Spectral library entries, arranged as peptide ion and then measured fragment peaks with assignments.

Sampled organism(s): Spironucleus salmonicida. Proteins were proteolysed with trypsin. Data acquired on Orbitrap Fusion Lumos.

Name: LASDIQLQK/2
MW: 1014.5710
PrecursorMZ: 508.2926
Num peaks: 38
122.081 264
129.102 168 y1-18
130.086 41 y1-17
136.075 42
147.112 132 y1
157.133 640 a2
159.076 28 internal-AS
175.119 29
185.128 336 b2
196.144 39
242.149 167 internal-IQ
244.165 30 a3
253.190 30
258.144 152 y2-17
274.103 35 internal-ASD
275.171 108 y2
306.685 35 y5-17^2
316.150 40 internal-SDI
335.675 34
359.191 35 a4
370.206 36 internal-QLQ
387.186 63 b4
388.255 210 y3
420.992 60
426.114 40
444.207 70 internal-SDIQ
499.286 161 parent-18^2
516.312 153 y4
529.298 38
557.290 120
629.396 289 y5
744.423 175 y6
831.456 999 y7
884.486 46 y8-18
902.492 437 y8
970.008 49
970.138 52
970.248 60
Probability correct: 99%

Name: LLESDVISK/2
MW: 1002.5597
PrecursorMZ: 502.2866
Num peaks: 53
122.081 136
129.102 146 y1-18
130.086 35 y1-17
136.075 46
147.112 163 y1
173.128 106
183.076 36
190.053 66
197.128 55
199.180 914 a2
200.102 206
215.139 130 y4-17^2
227.175 226 b2
234.144 313 y2
243.133 42 internal-LE
280.010 72
299.061 41
302.133 31 internal-SDV
314.098 60 internal-ESD-18
332.108 51 internal-ESD
342.200 47
344.975 37
345.175 39
347.228 162 y3
363.188 34
385.170 53
403.182 60
411.223 68
413.164 49
415.217 35 internal-SDVI
431.176 178 internal-ESDV
446.296 148 y4
487.724 52
496.630 36
496.663 45
516.267 44
544.262 48
561.324 64 y5
577.283 38
604.378 40
648.355 344 y6
689.369 61
690.367 69
759.386 231 y7-18
777.398 999 y7
797.382 115
798.365 118
803.450 198
815.393 69
890.481 323 y8
973.181 46
973.325 44
973.430 46
Probability correct: 99%

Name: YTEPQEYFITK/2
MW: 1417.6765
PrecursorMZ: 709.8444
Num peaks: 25
122.080 101
136.075 188 immonium Y
192.101 210
230.079 114
237.123 444 a2
247.106 759 b2-18
248.159 142 y2
300.039 122
338.344 129
355.160 147 internal-EPQ
495.859 150
508.310 481 y4
513.266 607 y8^2
518.220 151 internal-PQEY
541.773 154
582.517 262
604.060 881
665.290 267 internal-PQEYF
671.369 195 y5
800.417 172 y6
972.180 215
1025.529 849 y8
1026.531 999 y8+i
1154.545 218
1156.656 187
Probability correct: 99%

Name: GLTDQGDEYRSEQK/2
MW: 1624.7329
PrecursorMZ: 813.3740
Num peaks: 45
122.080 71
143.117 163 a2
171.112 213 b2
186.901 89
257.159 101 y2-18
258.144 195 y2-17
275.170 174 y2
369.175 127 b4-18
495.410 154
522.657 125
568.604 171
575.165 440
603.459 208
611.770 186 b11^2
612.272 393
620.281 790 y10^2
627.175 510
634.149 358
649.539 207
650.955 643
670.666 207
699.784 239
714.725 553
715.377 854
726.116 684
726.187 620
728.319 573 y12^2
757.245 703
765.339 517
765.406 504
766.504 787
804.365 231 parent-18^2
804.858 757 parent-17^2
806.981 156
872.203 148
939.451 464 y7
970.783 176
970.902 146
971.006 175
1111.500 999 y9
1146.547 159
1239.570 220 y10
1351.571 391 b12
1354.589 160 y11
1563.452 189
Probability correct: 99%

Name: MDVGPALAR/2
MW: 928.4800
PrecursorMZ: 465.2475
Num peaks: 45
120.080 102
122.077 31
122.081 601
122.085 46
129.102 122
136.075 36
158.092 37 y1-17
174.057 44
175.118 133 y1
187.107 35
201.068 106
219.079 131 a2
223.062 32
223.759 24
226.117 22 internal-GPA
237.089 32
247.074 450 b2
251.059 22
264.167 130 y5^2
322.187 26
343.014 33
344.015 33
359.027 143
359.237 33 y3
360.027 146
361.024 548
363.023 35
393.208 30
407.758 34
421.202 89
431.085 172
476.280 183
501.310 28
515.290 40
527.328 323 y5
531.321 31
567.322 39 y6-17
584.349 999 y6
589.364 40
609.634 32
614.395 40
644.400 37
683.416 574 y7
743.435 82
798.444 387 y8
Probability correct: 99%

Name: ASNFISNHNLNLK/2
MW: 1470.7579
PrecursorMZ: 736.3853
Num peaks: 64
129.102 67 y1-18
130.086 57 y1-17
147.112 140 y1
157.133 156
175.118 49
185.128 203
202.081 50
224.040 135
234.123 190
244.092 130
260.195 112 y2
262.117 57
273.118 329 b3
300.154 103
317.180 56
349.148 59 internal-SNF
374.238 117 y3
375.164 64
375.201 52 internal-NFI
392.191 332 a4
420.186 315 b4
453.182 69 internal-SNHN
488.249 121
501.161 197
526.795 93 y9^2
566.263 102
572.220 51
577.241 58
582.236 68
601.090 70
601.364 174 y5
605.377 166
609.092 111
614.242 268
635.363 276
641.523 206
641.597 99
659.301 70
676.304 88
700.865 53 y12^2
718.863 70
727.326 202
727.873 49 parent-17^2
738.423 180 y6
793.391 157
842.353 238
852.464 186 y7
922.476 121 y8-17
929.385 470
939.496 999 y8
970.783 48
970.926 68
985.445 53 b9
988.501 248
1026.406 49
1043.428 426
1052.580 435 y9
1154.467 105
1171.485 116
1199.644 124 y10
1212.569 124 b11
1286.514 205
1325.659 60 b12
1358.547 46
Probability correct: 99%